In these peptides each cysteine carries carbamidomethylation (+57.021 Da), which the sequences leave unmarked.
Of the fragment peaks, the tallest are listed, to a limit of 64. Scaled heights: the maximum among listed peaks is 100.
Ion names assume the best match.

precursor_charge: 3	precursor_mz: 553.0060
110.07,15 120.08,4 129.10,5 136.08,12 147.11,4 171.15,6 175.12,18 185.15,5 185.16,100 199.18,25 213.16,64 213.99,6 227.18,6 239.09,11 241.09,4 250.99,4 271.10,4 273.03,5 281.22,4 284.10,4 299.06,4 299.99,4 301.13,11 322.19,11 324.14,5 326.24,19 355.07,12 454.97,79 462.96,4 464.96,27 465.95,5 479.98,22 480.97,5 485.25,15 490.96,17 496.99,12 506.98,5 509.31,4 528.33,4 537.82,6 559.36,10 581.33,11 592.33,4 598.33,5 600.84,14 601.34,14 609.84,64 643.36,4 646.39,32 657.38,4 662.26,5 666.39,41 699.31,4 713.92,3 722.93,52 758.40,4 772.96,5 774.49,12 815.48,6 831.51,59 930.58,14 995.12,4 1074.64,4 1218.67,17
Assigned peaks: y1 +R 175.12, y5 559.36, y6 +S 646.39, y7 +K 774.49, y8 +G 831.51, y9 +V 930.58, y10^2 +S 509.31, y11 +G 1074.64, y11^2 537.82, y12^2 +S 581.33, y13 +G 1218.67, y13^2 609.84, y14^2 +L 666.39, y15^2 +L 722.93, b2 +LV 213.16, b3 +L 326.24, y13-18^2 600.84, y14-18^2 657.38, y15-18^2 713.92, a2 185.16, int. LL-28 199.18, int. LL 227.18, y13-18^2 isotope 601.34
Top hit: LVLLGSGSVGKSSLALR, very high
Mods: none | Molecular formula: C73H133N21O22 | Theoretical neutral mass: 1655.9934 Da | Error: +1.7 ppm | Protein match: Ras-related protein Rab-17 (RAB17, Q9H0T7) | Protein positions: 22-38 | Species: Homo sapiens

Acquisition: The biological source of the sample is Homo sapiens. Enzymatic digestion was performed using trypsin. Fragmentation type: HCD.